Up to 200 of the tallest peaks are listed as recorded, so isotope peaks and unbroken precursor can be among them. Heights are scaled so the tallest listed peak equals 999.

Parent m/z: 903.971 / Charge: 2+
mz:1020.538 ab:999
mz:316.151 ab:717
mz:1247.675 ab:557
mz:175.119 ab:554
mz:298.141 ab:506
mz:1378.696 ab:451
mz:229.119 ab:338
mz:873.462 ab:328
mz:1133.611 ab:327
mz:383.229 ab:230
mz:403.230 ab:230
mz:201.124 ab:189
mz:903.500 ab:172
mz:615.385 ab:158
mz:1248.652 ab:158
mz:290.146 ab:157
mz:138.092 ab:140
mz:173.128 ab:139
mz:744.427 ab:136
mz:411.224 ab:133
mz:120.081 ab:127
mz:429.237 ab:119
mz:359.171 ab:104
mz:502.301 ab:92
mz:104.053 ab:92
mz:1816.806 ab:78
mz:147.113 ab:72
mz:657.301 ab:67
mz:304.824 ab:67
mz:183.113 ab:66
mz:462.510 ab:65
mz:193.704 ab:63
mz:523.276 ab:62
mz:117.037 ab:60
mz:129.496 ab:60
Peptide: LDSLMNLFEELVIDR 0.99
PTMs: none
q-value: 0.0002
Neutral mass: 1805.927 Da
Residues whose order the peaks leave open: L1-D2
Assignments:
* 175.119 = y1
* 290.146 = y2
* 403.230 = y3
* 502.301 = y4
* 615.385 = y5
* 744.427 = y6
* 873.462 = y7
* 1020.538 = y8
* 1133.611 = y9
* 1247.675 = y10
* 1378.696 = y11
* 229.119 = b2
* 316.151 = b3
* 429.237 = b4
* 298.141 = b3-H2O
* 411.224 = b4-H2O
* 657.301 = b6-NH3
* 201.124 = a2
* 104.053 = imm. M
* 120.081 = imm. F

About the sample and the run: The specimen is from Bacillus subtilis subsp. subtilis str. 168. The sample: strain: 168. Proteins were cut into peptides with trypsin. Which instrument? Q Exactive.